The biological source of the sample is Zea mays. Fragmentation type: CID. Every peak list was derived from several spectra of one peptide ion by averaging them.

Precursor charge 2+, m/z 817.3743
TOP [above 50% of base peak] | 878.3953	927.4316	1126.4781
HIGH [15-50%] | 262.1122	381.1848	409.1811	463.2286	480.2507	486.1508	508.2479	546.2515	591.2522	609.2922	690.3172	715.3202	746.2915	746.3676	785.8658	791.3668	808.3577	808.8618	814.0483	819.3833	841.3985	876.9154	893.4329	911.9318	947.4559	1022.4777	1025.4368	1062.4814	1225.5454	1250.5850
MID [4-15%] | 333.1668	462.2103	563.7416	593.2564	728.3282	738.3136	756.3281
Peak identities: b3 262.11 | y3 333.17 | a4 381.18 | b4 409.18 | y4 462.21 | a5 480.25 | b5 508.25 | y10 2+ 563.74 | y5 591.25 | b6 609.29 | y6 690.32 | y13 2+ 715.32 | a7 728.33 | b7-H2O 738.31 | b7 756.33 | y7 791.37 | precursor-H2O 2+ 808.36 | precursor-H2O 2+ 13C 808.86 | y8 878.40 | y9 1025.44 | y10-CH4SO 1062.48 | y10 1126.48 | y11 1225.55
Top candidate: GFGFVTM[+15.9949]STVEEADK
How sure: 99%
Matched intensity: 63%
Residues the ladder does not order: G1-F2, A13-K15